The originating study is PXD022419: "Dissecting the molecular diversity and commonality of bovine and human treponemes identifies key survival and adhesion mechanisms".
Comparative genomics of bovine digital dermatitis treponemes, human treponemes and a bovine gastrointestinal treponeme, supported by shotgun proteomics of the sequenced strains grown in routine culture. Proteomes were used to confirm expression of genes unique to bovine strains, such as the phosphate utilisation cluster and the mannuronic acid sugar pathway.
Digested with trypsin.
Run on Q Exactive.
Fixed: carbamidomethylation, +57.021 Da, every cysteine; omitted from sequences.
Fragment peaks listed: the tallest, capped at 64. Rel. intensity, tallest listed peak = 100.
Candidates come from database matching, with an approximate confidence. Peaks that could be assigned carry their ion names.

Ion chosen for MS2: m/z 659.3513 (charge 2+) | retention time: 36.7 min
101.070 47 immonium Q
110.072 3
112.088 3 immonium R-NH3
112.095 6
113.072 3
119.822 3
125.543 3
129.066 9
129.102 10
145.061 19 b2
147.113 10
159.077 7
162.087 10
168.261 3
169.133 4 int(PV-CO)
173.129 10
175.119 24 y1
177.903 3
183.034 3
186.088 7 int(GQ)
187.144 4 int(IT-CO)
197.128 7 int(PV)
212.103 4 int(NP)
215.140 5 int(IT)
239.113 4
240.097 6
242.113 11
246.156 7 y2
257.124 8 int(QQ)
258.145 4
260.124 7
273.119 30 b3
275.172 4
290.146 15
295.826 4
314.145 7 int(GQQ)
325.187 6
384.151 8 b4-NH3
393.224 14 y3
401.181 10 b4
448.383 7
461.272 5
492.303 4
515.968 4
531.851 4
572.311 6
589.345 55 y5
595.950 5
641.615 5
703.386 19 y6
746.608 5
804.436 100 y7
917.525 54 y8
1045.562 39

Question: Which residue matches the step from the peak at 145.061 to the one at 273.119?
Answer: Difference 128.058, in line with glutamine (Q) (residue mass 128.059).

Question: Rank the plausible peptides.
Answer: SGQQITNPVFAR
Assignment confidence: 0.99

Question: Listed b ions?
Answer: b2, b3 and b4.